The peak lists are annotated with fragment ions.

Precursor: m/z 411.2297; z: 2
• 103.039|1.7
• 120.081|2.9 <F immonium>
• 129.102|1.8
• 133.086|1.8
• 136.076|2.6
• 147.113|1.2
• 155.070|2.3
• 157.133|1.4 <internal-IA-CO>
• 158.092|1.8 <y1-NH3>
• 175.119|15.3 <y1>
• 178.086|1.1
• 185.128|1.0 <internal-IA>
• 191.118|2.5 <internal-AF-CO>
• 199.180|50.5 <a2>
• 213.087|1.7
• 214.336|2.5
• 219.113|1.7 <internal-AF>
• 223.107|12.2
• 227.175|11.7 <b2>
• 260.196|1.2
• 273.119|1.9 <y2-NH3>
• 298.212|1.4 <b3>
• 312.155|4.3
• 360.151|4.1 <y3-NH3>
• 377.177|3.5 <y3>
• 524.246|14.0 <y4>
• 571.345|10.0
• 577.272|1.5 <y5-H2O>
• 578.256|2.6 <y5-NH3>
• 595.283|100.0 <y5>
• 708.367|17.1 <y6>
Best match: IIAFSDR [high]
Chemical formula: C37H60N10O11 | Intensity explained: 84% | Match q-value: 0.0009 | Source protein: Peroxiredoxin-1 (PRDX1, Q06830) | Position in protein: 56-62 | Species: Homo sapiens | Peptide ends: one end was not made by the enzyme | Residues whose order the peaks leave open: S5-D6

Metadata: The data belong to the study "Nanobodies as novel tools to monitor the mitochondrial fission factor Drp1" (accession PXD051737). The sample under study is from Homo sapiens. The sample: strain: U2OS; material: cell lysate pull-down (bound fraction); extract: nanotrap immunoprecipitation. enzyme=trypsin. The instrument in this experiment was Q Exactive HF. Where isotope peaks gave a fragment's charge, it was converted to its singly charged m/z.